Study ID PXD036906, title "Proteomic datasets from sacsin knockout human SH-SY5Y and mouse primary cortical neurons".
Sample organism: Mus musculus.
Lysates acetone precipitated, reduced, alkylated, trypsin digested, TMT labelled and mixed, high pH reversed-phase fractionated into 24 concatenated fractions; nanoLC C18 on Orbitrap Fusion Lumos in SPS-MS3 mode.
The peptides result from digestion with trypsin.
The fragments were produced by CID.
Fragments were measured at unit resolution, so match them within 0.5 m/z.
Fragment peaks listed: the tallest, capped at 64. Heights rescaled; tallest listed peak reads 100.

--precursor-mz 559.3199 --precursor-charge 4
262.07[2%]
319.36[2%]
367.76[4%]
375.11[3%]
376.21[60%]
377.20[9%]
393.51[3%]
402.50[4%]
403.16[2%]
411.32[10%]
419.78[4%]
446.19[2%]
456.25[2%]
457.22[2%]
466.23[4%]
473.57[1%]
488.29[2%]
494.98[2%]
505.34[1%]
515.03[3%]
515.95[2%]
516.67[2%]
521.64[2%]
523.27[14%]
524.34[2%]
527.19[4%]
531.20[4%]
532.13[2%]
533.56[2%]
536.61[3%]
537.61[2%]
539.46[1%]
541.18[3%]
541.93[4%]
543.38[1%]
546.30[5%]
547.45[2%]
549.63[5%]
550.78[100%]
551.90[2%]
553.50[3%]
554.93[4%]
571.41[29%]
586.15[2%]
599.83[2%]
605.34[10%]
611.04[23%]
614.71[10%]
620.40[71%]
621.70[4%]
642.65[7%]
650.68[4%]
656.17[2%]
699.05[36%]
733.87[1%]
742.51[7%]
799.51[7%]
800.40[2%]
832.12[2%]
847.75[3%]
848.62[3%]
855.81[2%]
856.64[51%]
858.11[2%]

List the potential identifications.
(+229.16)-LIVTFDEHVISNNFK(+229.16) (confidence 99%)

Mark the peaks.
| m/z | ion |
|---|---|
| 376.21 | y1 |
| 523.27 | y2 |
| 699.05 | b10^2 |
| 742.51 | b11^2 |
| 799.51 | b12^2 |
| 856.64 | b13^2 |
| 377.20 | y1 13C |

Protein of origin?
Rap1 GTPase-activating protein 1 (Rap1gap, A2ALS5), residues 180 to 194.

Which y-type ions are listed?
y1 and y2.